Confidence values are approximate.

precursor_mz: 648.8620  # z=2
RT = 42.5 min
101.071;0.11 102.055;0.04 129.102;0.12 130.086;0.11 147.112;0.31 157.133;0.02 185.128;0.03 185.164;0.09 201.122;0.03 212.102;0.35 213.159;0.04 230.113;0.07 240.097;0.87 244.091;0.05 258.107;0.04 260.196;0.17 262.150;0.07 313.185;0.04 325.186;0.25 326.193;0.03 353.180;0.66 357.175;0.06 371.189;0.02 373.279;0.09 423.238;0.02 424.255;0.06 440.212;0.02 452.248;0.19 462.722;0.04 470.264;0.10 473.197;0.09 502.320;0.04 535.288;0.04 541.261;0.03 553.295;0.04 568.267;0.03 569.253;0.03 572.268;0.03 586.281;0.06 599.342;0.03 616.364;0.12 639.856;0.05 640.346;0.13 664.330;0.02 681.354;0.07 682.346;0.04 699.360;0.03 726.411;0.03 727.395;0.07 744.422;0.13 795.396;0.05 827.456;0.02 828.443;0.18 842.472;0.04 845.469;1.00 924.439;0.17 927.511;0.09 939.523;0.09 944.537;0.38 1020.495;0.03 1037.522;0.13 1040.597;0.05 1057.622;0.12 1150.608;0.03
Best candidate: QE(-h2o)LVTQNELLK, probability 90%
Elemental formula: C57H97N15O19 | Monoisotopic mass: 1295.7085 Da | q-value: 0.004 | Protein: TNFAIP3-interacting protein 1 (TNIP1, Q15025) | Protein positions: 453-463 | Protein's organism: Homo sapiens | Observed mass: 1295.709 Da
Identified fragments: 147.112 = y1; 260.196 = y2; 373.279 = y3; 502.320 = y4; 616.364 = y5; 744.422 = y6; 845.469 = y7; 423.238 = y7++; 944.537 = y8; 1057.622 = y9; 240.097 = b2; 353.180 = b3; 452.248 = b4; 553.295 = b5; 681.354 = b6; 795.396 = b7; 924.439 = b8; 1037.522 = b9; 1150.608 = b10; 129.102 = y1-H2O; 130.086 = y1-NH3; 599.342 = y5-NH3; 726.411 = y6-H2O; 727.395 = y6-NH3; 827.456 = y7-H2O; 828.443 = y7-NH3; 927.511 = y8-NH3; 1040.597 = y9-NH3; 535.288 = b5-H2O; 664.330 = b6-NH3; 1020.495 = b9-NH3; 101.071 = a1; 212.102 = a2; 325.186 = a3; 424.255 = a4; 639.856 = parent-H2O++; 640.346 = parent-NH3++; 185.164 = internal-LV-CO; 201.122 = internal-VT; 213.159 = internal-LV; 230.113 = internal-TQ; 244.091 = internal-NE; 357.175 = internal-NEL; 473.197 = internal-TQNE; 102.055 = Imm-E

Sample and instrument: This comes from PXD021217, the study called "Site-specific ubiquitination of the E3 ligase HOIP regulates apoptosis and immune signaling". Organism(s): Homo sapiens. The sample: strain: HEK293T; material: cells; extract: GST-linear TUBE pulldown, in-gel tryptic digest. Protein cleavage by trypsin. Acquisition: HCD on Q Exactive.